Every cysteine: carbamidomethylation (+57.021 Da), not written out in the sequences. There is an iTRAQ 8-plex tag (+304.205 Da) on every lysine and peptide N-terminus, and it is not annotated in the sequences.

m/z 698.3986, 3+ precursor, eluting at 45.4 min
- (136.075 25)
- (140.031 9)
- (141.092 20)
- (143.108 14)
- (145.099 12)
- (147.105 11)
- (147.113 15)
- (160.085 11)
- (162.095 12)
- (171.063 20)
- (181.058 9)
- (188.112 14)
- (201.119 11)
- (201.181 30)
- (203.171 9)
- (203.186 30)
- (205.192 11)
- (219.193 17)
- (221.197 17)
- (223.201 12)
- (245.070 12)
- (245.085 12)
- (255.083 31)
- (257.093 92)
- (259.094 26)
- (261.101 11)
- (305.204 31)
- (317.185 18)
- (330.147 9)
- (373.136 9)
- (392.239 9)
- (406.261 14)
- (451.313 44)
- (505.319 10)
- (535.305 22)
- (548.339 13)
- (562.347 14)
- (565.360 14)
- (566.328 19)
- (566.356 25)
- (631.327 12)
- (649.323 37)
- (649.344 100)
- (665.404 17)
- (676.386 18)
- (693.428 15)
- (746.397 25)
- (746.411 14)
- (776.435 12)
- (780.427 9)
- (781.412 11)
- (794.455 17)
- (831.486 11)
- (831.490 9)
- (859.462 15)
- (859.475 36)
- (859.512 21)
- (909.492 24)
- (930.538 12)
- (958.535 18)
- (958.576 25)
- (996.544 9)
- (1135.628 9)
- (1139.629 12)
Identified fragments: 451.31 = y1, 566.36 = y2, 665.40 = y3, 794.46 = y4, 909.49 = y5, 406.26 = b1, 535.31 = b2, 649.34 = b3, 746.40 = b4, 859.48 = b5, 958.54 = b6, 548.34 = y2-H2O, 776.44 = y4-H2O, 631.33 = b3-H2O, 831.49 = a5
Leading candidate: TENPLVLIDEVDK (prob. 99%)
Modifications: only the fixed ones; Molecular formula: C79[13C]14H157N21[15N]2O30; Mass error: -6.6 ppm; Matched intensity: 32%; Cleavages seen: 11 of 12; From protein: Lon protease homolog, mitochondrial (Lonp1, Q8CGK3); Position in protein: 571-583; Observed mass: 2092.174 Da

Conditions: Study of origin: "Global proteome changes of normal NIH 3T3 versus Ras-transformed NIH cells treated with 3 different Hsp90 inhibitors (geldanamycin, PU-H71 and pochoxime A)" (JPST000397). Organism of origin: Mus musculus. The sample: material: cultured fibroblast cells; time: 24 h treatment; medium: DMEM with 10% fetal bovine serum; mixed in run: normal NIH-3T3 and Ras-transformed NIH-3T3 cells treated with vehicle (DMSO), geldanamycin, PU-H71 or pochoxime A. For digestion, trypsin was used. Spectrometer: TripleTOF 5600.